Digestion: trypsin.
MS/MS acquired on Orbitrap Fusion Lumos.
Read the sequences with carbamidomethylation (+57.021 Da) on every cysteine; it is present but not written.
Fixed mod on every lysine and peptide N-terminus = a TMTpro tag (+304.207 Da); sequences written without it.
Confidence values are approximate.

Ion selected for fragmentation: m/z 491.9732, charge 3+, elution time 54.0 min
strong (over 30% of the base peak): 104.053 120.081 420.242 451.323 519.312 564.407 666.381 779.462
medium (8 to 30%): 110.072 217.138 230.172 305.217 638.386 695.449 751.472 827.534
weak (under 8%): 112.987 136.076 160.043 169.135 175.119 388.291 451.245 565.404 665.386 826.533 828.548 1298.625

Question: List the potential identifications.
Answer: DVFLMLK, high, 99%

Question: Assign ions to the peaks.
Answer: [(104.053, "M immonium"), (120.081, "F immonium"), (305.217, "cleaved tag"), (420.242, "b1"), (451.323, "y1"), (519.312, "b2"), (564.407, "y2"), (638.386, "a3"), (666.381, "b3"), (695.449, "y3"), (751.472, "a4"), (779.462, "b4")]

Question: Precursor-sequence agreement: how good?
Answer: The expected m/z is 491.9713, making the error +3.8 ppm.

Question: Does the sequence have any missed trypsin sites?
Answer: No site was missed.